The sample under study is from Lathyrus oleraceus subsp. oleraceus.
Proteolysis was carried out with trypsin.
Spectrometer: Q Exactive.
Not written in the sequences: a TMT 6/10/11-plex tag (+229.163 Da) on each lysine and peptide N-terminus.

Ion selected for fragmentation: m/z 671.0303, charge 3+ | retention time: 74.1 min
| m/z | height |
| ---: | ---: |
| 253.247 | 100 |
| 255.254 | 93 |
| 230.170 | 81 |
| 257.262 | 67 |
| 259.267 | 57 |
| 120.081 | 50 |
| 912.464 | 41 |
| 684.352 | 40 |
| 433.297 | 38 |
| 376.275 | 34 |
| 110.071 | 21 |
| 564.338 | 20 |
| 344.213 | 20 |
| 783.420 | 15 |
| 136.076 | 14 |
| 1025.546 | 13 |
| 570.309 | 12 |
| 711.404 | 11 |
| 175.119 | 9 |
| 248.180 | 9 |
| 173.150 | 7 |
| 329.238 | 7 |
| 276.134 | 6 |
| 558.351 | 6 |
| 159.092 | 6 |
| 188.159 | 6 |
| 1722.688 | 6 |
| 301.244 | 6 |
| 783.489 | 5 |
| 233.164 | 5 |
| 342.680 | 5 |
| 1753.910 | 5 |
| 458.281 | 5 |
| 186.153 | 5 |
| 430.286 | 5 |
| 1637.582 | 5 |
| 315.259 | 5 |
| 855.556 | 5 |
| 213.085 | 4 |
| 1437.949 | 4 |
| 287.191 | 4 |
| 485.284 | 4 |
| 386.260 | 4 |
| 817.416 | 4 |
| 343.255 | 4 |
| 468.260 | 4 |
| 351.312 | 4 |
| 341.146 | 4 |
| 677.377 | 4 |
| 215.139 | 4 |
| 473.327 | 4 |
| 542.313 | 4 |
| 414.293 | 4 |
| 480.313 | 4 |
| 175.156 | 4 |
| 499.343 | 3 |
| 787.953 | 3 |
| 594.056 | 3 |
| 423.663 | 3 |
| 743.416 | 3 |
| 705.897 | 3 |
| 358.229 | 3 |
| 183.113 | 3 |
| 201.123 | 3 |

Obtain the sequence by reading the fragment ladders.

The precursor at m/z 671.0303, charge 3+, has a neutral mass of 2010.069 Da.

y series, read from the C-terminus, starting from water plus a proton (19.018):
y1 376.275: +357.257 = K(+229.16)
y2 433.297: +57.022 = G
y3 564.338: +131.041 = M
y4 711.404: +147.066 = F
Delta mass, final y ion to intact peptide (MH+): 1299.67 = an unresolved gap

Reading from the N-terminal end, the b series starts at a proton (1.007):
b1 344.213: +343.206 = N with the terminal +229.16
b3 570.309: +226.096 = a gap consistent with E + P
b4 684.352: +114.043 = N
b5 783.420: +99.068 = V
b6 912.464: +129.044 = E
b7 1025.546: +113.082 = L/I

Between the cleavages of b 1025.546 and y 711.404, by the precursor mass: 275.13 = a gap consistent with F + Q

From these steps alone: N<gap 226.096>NVEL<gap 275.13>FMGK. Read L as L or I.

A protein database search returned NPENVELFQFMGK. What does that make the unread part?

Gap 226.096 -> PE (226.095)
Gap 275.13 -> FQ (275.127)
The peptide's calculated mass is 2010.065 Da.

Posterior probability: 0.99
Fragment assignments: imm F at 120.081, cleaved tag at 230.170, int PEN at 341.146, b1 at 344.213, y1 at 376.275, y2 at 433.297, a3 at 542.313, y3 at 564.338, b3 at 570.309, b4 at 684.352, y4 at 711.404, b5 at 783.420, b6 at 912.464, b7 at 1025.546